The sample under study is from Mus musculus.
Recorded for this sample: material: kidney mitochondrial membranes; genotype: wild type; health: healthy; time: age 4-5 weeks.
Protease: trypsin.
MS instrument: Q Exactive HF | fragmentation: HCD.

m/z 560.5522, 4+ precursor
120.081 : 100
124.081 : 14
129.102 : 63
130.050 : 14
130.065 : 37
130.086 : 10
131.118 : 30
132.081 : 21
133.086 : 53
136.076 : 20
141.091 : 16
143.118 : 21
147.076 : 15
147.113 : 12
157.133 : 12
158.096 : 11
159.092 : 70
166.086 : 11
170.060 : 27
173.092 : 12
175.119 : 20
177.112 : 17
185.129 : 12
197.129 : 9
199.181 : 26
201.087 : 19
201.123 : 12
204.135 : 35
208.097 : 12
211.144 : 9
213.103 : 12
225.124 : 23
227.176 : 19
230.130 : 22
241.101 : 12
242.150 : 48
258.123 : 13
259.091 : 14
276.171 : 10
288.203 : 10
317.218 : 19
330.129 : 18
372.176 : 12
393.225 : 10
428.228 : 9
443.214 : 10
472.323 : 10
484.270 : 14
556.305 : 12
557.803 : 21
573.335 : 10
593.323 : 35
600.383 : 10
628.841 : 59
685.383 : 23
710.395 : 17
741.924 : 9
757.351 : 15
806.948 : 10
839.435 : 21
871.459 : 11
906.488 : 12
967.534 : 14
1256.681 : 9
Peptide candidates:
* IQWAEELIAAFKEHQQLGK, high
Modifications: none
Matched intensity: 64%
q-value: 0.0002
Measured neutral mass: 2238.180 Da
Stretches of unproven order: I1-Q2, A4-E6
Fragment assignments: 120.081 (immonium F), 129.102 (y1-H2O), 130.086 (y1-NH3), 147.113 (y1), 157.133 (internal-IA-CO), 159.092 (immonium W), 173.092 (internal-AE-CO), 185.129 (internal-IA), 199.181 (internal-LI-CO), 201.087 (internal-AE), 204.135 (y2), 225.124 (b2-NH3), 227.176 (internal-LI), 230.130 (internal-WA-CO), 242.150 (b2), 258.123 (internal-WA), 259.091 (internal-EE), 276.171 (internal-FK), 317.218 (y3), 330.129 (internal-AEE), 372.176 (internal-EEL), 428.228 (b3), 443.214 (internal-AEEL), 484.270 (y8^2), 557.803 (y9^2), 573.335 (y5), 593.323 (y10^2), 628.841 (y11^2), 685.383 (y12^2), 710.395 (y6), 741.924 (y13^2), 757.351 (b6), 839.435 (y7), 906.488 (y16^2), 967.534 (y8), 1256.681 (y11)